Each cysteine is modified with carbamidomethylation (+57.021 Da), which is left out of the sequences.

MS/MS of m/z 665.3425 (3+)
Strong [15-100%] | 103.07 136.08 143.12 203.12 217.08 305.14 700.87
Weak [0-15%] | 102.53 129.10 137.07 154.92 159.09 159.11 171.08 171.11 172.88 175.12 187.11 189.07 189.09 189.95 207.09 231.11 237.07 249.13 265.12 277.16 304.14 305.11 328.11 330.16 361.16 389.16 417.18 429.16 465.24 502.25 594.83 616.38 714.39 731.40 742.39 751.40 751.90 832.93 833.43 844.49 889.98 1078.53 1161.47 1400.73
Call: TDLYTPDDTKLDTGLGLR (99%)
Share of listed intensity explained: 36%; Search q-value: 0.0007; Source protein: Beta-fructofuranosidase (LOC112283601, A0A2K1KFF0); Residues: 311-328; Organism: Physcomitrium patens
Marked peaks:
| m/z | ion |
|---|---|
| 700.87 | y13++ |
| 217.08 | b2+ |
| 136.08 | imm. Y |
| 751.90 | y14++ 13C |
| 751.40 | y14++ |
| 616.38 | y6+ |
| 844.49 | y8+ |
| 175.12 | y1+ |
| 189.09 | a2+ |
| 330.16 | b3+ |
| 833.43 | y15++ 13C |
| 328.11 | internal PDD |
| 742.39 | y14-H2O++ |
| 1400.73 | y13+ |
| 731.40 | y7+ |
| 594.83 | y11++ |
| 429.16 | internal TPDD |
| 832.93 | y15++ |

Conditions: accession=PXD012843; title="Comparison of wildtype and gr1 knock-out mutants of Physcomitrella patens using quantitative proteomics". This sample is of Physcomitrium patens origin. Experimental condition: material: protonema; treatment: low light; mixed genotypes: wild type background (plastid roGFP2 sensor line) and gr1 knockout. Proteins were subjected to digestion with trypsin. Fragmentation was carried out by HCD, with Q Exactive as the instrument.